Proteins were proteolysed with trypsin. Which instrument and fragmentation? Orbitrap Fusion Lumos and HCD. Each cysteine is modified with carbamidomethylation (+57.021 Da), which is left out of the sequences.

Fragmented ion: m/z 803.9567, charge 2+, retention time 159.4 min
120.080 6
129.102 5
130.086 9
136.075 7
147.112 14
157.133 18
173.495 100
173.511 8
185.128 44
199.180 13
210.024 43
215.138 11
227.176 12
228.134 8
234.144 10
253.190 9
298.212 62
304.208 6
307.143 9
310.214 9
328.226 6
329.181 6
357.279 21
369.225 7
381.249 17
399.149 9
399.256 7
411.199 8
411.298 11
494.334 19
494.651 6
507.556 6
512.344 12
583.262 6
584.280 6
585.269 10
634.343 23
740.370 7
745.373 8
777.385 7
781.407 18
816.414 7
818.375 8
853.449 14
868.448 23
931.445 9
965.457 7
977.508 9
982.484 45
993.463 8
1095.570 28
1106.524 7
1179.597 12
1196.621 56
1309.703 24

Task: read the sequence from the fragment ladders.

The precursor at m/z 803.9567 with charge 2+ has a neutral mass of 1605.899 Da.

Reading the y ions from the C-terminus, with water plus a proton (19.018) as the start:
y1 147.112: +128.094 = K
y2 234.144: +87.032 = S
y 634.343: +400.199 = a gap of unknown composition
y 781.407: +147.064 = F
y 868.448: +87.041 = S
y 982.484: +114.036 = N
y 1095.570: +113.086 = L/I
y 1196.621: +101.051 = T
y 1309.703: +113.082 = L/I
Remainder from the last y ion to MH+: 297.20 = a gap of unknown composition

Stepping through the b ions from the N-terminus, beginning from a proton (1.007):
b2 185.128: +184.121 = a gap that fits A + L/I (order open)
b3 298.212: +113.084 = L/I
b4 411.298: +113.086 = L/I
b5 512.344: +101.046 = T

Sequence with mass gaps: [184.121]LLTLNSF[400.199]SK. Leu and Ile weigh the same, so both are written L.

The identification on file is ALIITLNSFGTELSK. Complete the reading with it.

- AL: calculated 184.121, observed 184.121
- GTEL: calculated 400.196, observed 400.199
Whole peptide: calculated 1605.898 Da, measured 1605.899.

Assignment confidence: high
Annotated peaks: 120.080 imm. F | 129.102 y1-H2O | 130.086 y1-NH3 | 147.112 y1 | 157.133 a2 | 185.128 b2 | 199.180 internal-LI-CO | 215.138 internal-IT | 227.176 internal-LI | 228.134 internal-LN | 234.144 y2 | 298.212 b3 | 329.181 internal-TLN | 411.298 b4 | 494.334 b5-H2O | 512.344 b5 | 634.343 y6 | 781.407 y7 | 868.448 y8 | 965.457 y9-NH3 | 982.484 y9 | 1095.570 y10 | 1179.597 y11-NH3 | 1196.621 y11 | 1309.703 y12